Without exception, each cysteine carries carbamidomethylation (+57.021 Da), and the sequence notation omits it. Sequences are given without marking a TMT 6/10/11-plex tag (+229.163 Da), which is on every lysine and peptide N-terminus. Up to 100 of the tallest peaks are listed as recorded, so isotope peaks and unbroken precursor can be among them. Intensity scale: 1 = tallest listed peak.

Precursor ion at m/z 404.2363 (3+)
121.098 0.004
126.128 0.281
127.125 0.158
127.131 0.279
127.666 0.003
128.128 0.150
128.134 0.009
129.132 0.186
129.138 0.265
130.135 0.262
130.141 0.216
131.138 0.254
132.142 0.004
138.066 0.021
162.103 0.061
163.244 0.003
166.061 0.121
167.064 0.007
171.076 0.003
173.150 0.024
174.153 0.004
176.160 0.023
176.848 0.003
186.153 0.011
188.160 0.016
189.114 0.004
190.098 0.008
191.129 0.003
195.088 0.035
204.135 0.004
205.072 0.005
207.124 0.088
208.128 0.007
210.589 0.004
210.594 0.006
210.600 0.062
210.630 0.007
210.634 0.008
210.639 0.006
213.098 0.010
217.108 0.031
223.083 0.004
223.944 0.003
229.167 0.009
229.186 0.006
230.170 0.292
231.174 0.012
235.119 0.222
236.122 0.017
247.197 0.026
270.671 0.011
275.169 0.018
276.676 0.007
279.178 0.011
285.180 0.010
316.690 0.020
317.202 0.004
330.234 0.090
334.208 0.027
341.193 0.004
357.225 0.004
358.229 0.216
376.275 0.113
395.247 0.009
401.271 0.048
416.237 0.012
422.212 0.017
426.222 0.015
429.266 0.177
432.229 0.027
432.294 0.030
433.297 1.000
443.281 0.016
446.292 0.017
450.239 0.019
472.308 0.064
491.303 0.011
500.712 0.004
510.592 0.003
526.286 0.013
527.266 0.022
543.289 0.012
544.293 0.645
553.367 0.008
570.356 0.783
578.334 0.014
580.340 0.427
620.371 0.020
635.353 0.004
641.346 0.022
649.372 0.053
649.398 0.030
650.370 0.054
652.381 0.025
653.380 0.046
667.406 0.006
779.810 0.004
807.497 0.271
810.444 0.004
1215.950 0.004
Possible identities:
  QADPHGK (99%)
PTMs: only the fixed ones; Formula: C47[13C]8H89N13[15N]2O15; Calculated monoisotopic mass: 1209.6872 Da; Precursor error: -0.1 ppm; Intensity explained: 77%; Backbone bonds with an ion: 6 of 6; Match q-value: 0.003
What each peak is:
| m/z | ion |
|---|---|
| 376.275 | y(1) |
| 433.297 | y(2) |
| 570.356 | y(3) |
| 667.406 | y(4) |
| 334.208 | y(4)(2+) |
| 358.229 | b(1) |
| 429.266 | b(2) |
| 544.293 | b(3) |
| 641.346 | b(4) |
| 649.398 | y(4)-18 |
| 526.286 | b(3)-18 |
| 527.266 | b(3)-17 |
| 330.234 | a(1) |
| 401.271 | a(2) |
| 195.088 | int HG |
| 207.124 | int PH-28 |
| 235.119 | int PH |
| 230.170 | whole tag |
| 126.128 | reporter ion |
| 127.125 | reporter ion |
| 127.131 | reporter ion |
| 128.128 | reporter ion |
| 128.134 | reporter ion |
| 129.132 | reporter ion |
| 129.138 | reporter ion |
| 130.135 | reporter ion |
| 130.141 | reporter ion |
| 131.138 | reporter ion |
| 132.142 | reporter ion 13C |
| 208.128 | int PH-28 13C |
| 231.174 | whole tag 13C |
| 236.122 | int PH 13C |

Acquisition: Conditions of this sample: organism: Eulimnogammarus cyaneus; material: whole body; mixed conditions: heat shock (24.6 °C, 24 h), control 6 °C before and after exposition, pooled reference. The enzyme used for digestion was trypsin. Measured on Q Exactive. Processing: isotope clusters collapsed and converted to charge 1; other peaks left as measured.